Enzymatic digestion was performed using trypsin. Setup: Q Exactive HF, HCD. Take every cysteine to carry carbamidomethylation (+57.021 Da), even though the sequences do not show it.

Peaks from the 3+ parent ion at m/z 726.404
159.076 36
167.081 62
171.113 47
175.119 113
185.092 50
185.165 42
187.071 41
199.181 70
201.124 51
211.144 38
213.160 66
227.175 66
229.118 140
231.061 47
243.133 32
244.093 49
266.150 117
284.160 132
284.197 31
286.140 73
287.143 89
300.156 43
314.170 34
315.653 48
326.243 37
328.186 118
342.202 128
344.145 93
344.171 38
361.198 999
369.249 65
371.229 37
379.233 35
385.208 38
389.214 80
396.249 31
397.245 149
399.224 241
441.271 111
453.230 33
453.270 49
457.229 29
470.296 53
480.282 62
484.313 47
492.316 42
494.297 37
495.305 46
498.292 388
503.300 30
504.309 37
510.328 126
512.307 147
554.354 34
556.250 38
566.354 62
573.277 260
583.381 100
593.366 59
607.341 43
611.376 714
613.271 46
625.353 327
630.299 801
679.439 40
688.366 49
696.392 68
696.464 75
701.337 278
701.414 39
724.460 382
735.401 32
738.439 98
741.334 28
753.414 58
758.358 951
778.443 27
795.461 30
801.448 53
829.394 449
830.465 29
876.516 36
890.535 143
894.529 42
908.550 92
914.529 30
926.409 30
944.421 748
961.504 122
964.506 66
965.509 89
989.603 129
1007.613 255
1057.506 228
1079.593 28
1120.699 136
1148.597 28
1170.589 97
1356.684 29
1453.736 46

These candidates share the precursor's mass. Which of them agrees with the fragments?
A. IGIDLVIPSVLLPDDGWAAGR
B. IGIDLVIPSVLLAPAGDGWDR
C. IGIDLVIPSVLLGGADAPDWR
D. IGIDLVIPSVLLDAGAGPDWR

D

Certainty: confident, 99%
Peak labels: [(361.198, "y2"), (758.358, "y7"), (630.299, "y5"), (944.421, "y9"), (611.376, "b6"), (829.394, "y8"), (724.460, "b7"), (625.353, "PSVLLD internal"), (701.337, "y6"), (573.277, "y4"), (1007.613, "b10"), (399.224, "b4"), (1057.506, "y10"), (397.245, "VIPS internal"), (512.307, "b5"), (890.535, "b9-H2O"), (229.118, "ID internal"), (1120.699, "b11"), (284.160, "PSV internal"), (989.603, "b10-H2O"), (342.202, "IDL internal"), (510.328, "PSVLL internal"), (328.186, "DLV internal"), (266.150, "PSV-H2O internal"), (175.119, "y1"), (441.271, "IDLV internal"), (583.381, "a6"), (1170.589, "y11"), (908.550, "b9"), (287.143, "y4^2+"), (696.464, "a7"), (286.140, "GID internal"), (199.181, "LL-CO internal"), (227.175, "LL internal"), (213.160, "LV internal"), (167.081, "PS-H2O internal"), (593.366, "b6-H2O"), (201.124, "ID-CO internal"), (185.092, "PS internal"), (244.093, "DAG internal"), (315.653, "y5^2+"), (171.113, "b2"), (484.313, "a5"), (1453.736, "y14"), (613.271, "y5-NH3"), (300.156, "LDA internal"), (185.165, "LV-CO internal"), (187.071, "DA internal"), (344.171, "y2-NH3"), (556.250, "y4-NH3"), (211.144, "IP internal"), (494.297, "b5-H2O"), (326.243, "LVI internal"), (371.229, "a4"), (159.076, "DA-CO internal"), (284.197, "b3"), (926.409, "y9-H2O"), (1356.684, "y13"), (741.334, "y7-NH3")]